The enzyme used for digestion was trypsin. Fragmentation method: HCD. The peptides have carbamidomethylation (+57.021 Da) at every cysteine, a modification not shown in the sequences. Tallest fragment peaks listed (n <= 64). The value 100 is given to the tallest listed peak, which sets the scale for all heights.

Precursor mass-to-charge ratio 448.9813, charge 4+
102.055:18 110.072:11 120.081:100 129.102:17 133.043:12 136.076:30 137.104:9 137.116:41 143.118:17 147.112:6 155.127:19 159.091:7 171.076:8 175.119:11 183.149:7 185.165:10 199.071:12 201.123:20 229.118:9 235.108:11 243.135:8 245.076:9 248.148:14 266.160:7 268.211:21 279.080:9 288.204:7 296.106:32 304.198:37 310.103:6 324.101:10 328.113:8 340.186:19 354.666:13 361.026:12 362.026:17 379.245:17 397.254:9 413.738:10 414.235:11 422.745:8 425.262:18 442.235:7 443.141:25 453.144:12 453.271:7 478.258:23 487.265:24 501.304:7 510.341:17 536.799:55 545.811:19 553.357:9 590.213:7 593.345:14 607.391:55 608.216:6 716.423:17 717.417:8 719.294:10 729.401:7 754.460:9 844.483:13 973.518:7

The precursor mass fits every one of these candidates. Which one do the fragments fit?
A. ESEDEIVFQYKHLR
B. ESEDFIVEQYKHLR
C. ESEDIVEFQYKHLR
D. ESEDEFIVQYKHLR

Candidate B.

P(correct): 99%
Peaks accounted for: 102.055 a1, 110.072 Imm-H, 120.081 Imm-F, 136.076 Imm-Y, 175.119 y1, 199.071 b2-H2O, 201.123 int(VE-CO), 229.118 int(VE), 245.076 int(ED), 266.160 int(KH), 288.204 y2, 328.113 b3-H2O, 379.245 int(KHL), 414.235 y6-NH3++, 422.745 y6++, 425.262 y3, 443.141 b4-H2O, 478.258 y7-H2O++, 487.265 y7++, 536.799 y8++, 553.357 y4, 590.213 b5-H2O, 593.345 y9++, 608.216 b5, 716.423 y5, 844.483 y6, 973.518 y7